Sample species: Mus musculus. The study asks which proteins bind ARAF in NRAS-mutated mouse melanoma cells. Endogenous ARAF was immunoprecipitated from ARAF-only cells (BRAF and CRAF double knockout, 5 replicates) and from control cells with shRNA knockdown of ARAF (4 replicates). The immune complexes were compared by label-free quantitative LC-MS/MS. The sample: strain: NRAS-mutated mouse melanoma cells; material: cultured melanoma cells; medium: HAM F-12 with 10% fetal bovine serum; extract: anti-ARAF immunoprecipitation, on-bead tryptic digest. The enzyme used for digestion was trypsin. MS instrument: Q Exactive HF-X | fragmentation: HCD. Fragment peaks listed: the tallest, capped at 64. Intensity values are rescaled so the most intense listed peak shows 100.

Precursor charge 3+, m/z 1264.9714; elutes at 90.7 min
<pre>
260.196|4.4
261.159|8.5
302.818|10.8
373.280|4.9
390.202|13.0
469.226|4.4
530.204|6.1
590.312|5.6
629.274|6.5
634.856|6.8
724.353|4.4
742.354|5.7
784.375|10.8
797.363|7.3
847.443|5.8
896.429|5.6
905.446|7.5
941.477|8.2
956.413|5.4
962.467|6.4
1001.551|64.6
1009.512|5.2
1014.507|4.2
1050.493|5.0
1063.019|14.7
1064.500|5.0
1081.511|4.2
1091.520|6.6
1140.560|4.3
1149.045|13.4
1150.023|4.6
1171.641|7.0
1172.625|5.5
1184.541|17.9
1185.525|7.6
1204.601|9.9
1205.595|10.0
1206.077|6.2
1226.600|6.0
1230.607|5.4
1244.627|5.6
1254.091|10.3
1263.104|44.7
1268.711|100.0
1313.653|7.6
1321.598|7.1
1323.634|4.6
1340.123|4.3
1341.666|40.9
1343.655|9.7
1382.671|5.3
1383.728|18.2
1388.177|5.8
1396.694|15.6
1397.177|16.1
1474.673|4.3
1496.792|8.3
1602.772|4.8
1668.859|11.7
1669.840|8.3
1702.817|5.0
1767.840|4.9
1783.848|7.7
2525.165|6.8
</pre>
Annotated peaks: y2 +LK = 260.196, y3 +I = 373.280, y9 = 1001.551, y11 +GL = 1171.641, y12 +P = 1268.711, y12++ = 634.856, y13 +D = 1383.728, y14 +L = 1496.792, y16 +GD = 1668.859, y23++ = 1226.600, b2 +FL = 261.159, b3 +E = 390.202, b5 +LS = 590.312, b7 +KE = 847.443, b8 +D = 962.467, b9 +E = 1091.520, b10 +L = 1204.601, b11 +H = 1341.666, b13++ +PE = 784.375, b15++ +LE = 905.446, b18++ +SLD = 1063.019, b20++ +GD = 1149.045, b21++ +L = 1205.595, b22 +D = 2525.165, b22++ = 1263.104, b24++ +PG = 1340.123, b25++ +L = 1396.694, b11-H2O = 1323.634, b15-H2O++ = 896.429, b22-H2O++ = 1254.091, b25-NH3++ = 1388.177, PELE internal = 469.226, PSTED internal = 530.204, PSTEDV internal = 629.274
Ranked matches: {"FLELSKEDELHPELESLDGDLDPGLPSTEDVILK": "very strong, 99%"}
Mods: none
Molecular formula: C168H266N38O61
Monoisotopic mass: 3791.8881 Da
Precursor error: +1.1 ppm
Bond coverage: 19 of 33
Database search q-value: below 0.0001
Protein match: ARF GTPase-activating protein GIT1 (Git1, Q68FF6)
Residues: 624-657
Measured neutral mass: 3791.892 Da
Residues the ladder does not order: F1-L2, L4-S5, K6-E7, P12-E13, L14-E15, S16-D18, G19-D20, P26-V31, L33-K34